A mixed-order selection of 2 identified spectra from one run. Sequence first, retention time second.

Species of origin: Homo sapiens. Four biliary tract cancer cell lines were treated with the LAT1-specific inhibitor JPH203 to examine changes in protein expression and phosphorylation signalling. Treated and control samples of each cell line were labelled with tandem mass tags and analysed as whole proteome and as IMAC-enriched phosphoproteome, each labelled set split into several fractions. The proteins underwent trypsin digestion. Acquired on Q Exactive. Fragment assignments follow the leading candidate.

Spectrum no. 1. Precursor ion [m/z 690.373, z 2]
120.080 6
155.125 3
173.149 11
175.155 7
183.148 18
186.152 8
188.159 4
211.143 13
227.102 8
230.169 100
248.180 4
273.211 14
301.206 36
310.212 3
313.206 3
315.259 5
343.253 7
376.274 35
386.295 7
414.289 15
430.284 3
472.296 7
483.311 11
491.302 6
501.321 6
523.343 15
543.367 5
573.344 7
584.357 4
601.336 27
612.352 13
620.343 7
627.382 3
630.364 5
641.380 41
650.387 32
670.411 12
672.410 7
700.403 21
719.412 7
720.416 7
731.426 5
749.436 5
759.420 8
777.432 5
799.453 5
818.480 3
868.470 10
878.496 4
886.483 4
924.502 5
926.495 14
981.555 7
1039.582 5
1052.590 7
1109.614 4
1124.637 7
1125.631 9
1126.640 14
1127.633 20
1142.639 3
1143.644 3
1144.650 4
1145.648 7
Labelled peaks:
120.080: immonium F
230.169: tag ion
273.211: a_1
301.206: b_1
376.274: y_1
386.295: a_2
414.289: b_2
483.311: b_3-H3PO4
523.343: y_2
612.352: b_4-H3PO4
641.380: precursor-H3PO4++
670.411: y_3
759.420: b_5-H3PO4
799.453: y_4
868.470: y_5-H3PO4
981.555: y_6-H3PO4
Best candidate: (+229.16)-ALS(+79.97)EFFK(+229.16)
Probability: 99%
Runners-up: n/a
RT (min): 94.7

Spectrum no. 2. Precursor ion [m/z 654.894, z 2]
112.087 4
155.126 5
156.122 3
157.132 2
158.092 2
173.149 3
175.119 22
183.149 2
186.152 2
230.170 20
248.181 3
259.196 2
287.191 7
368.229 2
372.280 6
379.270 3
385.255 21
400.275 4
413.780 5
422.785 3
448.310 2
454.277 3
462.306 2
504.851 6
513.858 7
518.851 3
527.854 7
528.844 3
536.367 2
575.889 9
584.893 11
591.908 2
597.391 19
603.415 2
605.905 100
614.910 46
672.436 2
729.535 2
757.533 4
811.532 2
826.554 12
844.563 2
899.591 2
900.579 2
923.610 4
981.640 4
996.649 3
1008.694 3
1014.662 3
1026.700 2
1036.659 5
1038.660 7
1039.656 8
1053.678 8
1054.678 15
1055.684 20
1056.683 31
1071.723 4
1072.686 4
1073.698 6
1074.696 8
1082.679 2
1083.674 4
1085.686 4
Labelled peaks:
112.087: immonium R-NH3
158.092: y_1-NH3
175.119: y_1
230.170: tag ion
259.196: a_1
287.191: b_1
368.229: y_3-NH3
372.280: a_2
385.255: y_3
400.275: b_2
413.780: b_4-H3PO4++
454.277: y_4-H3PO4
462.306: b_5-H3PO4++
518.851: b_6-H3PO4++
605.905: precursor-H3PO4++
729.535: a_3
757.533: b_3
811.532: y_5-H3PO4
826.554: b_4-H3PO4
923.610: b_5-H3PO4
Best candidate: (+229.16)-GIK(+229.16)S(+79.97)PIR
Probability: 99%
Runners-up: n/a
RT (min): 48.5